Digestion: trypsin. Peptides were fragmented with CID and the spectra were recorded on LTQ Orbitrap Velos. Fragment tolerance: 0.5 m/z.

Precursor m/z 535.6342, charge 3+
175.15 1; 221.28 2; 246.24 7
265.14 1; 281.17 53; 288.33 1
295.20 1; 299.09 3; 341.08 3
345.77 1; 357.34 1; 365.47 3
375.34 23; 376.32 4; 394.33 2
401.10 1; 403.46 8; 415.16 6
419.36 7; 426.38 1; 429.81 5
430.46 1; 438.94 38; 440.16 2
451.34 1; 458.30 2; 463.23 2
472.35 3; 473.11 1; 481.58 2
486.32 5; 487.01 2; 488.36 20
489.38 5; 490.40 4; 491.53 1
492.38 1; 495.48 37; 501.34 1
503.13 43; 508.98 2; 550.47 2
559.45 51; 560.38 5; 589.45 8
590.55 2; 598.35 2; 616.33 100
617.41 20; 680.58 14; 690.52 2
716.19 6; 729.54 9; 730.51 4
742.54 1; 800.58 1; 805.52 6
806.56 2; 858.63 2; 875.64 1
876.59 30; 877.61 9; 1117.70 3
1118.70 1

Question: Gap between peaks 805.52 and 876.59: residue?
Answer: Between the peaks lies a gap of 71.07, matching alanine (A), for which the residue mass is 71.04.

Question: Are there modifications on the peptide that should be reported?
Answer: Yes. On the peptide: an iTRAQ 8-plex tag on the N-terminus.

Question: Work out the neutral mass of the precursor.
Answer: Take the m/z, subtract 1.00728, multiply what remains by 3, and you get 1603.881 Da.

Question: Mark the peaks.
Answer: 246.24 [y2+], 375.34 [y3+], 488.36 [y4+], 559.45 [y5+], 729.54 [y7+], 365.47 [y7++], 800.58 [y8+], 508.98 [y10++], 419.36 [b1+], 589.45 [b3+], 805.52 [b5+], 403.46 [b5++], 876.59 [b6+], 438.94 [b6++], 495.48 [b7++], 1117.70 [b9+], 680.58 [b11++], 716.19 [b12++], 858.63 [b6-H2O+], 429.81 [b6-H2O++], 486.32 [b7-H2O++], 550.47 [b9-H2O++], 616.33 [y6+ or b10++], 376.32 [y3+ isotope], 489.38 [y4+ isotope], 560.38 [y5+ isotope], 590.55 [b3+ isotope], 730.51 [y7+ isotope], 806.56 [b5+ isotope], 877.61 [b6+ isotope], 1118.70 [b9+ isotope]

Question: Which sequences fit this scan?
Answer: [iTRAQ8plex]-NVATDALGALEAR (confident, 99%)

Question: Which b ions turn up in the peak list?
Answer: b1, b3, b5, b6, b7, b9, b11 and b12.

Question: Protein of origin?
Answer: Receptor expression-enhancing protein 6 (Reep6, Q5XI60, Rattus norvegicus), residues 16 to 28.